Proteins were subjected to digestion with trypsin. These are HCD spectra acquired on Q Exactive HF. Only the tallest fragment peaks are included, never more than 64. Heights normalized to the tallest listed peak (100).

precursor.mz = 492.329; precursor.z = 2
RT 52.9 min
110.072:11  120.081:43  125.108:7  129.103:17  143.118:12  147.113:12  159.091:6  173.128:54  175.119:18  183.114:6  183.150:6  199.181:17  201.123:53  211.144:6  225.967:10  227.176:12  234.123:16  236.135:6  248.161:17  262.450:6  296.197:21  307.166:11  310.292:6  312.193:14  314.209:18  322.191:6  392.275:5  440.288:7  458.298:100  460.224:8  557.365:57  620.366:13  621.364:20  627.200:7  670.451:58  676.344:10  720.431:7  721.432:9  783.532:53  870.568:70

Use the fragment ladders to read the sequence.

A precursor at m/z 492.329 with charge 2+ means a neutral mass of 982.643 Da.

y series from the C-terminal end, starting value H2O + H+ (19.018):
y1 147.113: +128.095 = K
y2 248.161: +101.048 = T
y4 458.298: +210.137 = a gap that could be L/I + P
y5 557.365: +99.067 = V
y6 670.451: +113.086 = L/I
y7 783.532: +113.081 = L/I
y8 870.568: +87.036 = S
From the final y ion to the full peptide (MH+): 113.08 = L/I

Take a proton (1.007) as the start and read the b series from the N-terminus:
b2 201.123: +200.116 = a gap that could be L/I + S, or T + V
b3 314.209: +113.086 = L/I

The steps fix LSLLV<gap 210.137>TK, where a mass stands for residues that they leave open. L is written for L/I.

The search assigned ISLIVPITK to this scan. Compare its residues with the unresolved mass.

PI accounts for the 210.137 gap (calc. 210.137).
Total: 982.643 Da calculated, 982.643 Da from the precursor.

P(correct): 99%
Peaks accounted for:
- 129.103: y1-H2O
- 147.113: y1
- 173.128: a2
- 183.114: b2-H2O
- 183.150: int PI-CO
- 199.181: int LI-CO
- 201.123: b2
- 211.144: int PI
- 227.176: int LI
- 248.161: y2
- 296.197: b3-H2O
- 312.193: int PIT
- 314.209: b3
- 392.275: y7++
- 440.288: y4-H2O
- 458.298: y4
- 557.365: y5
- 670.451: y6
- 783.532: y7
- 870.568: y8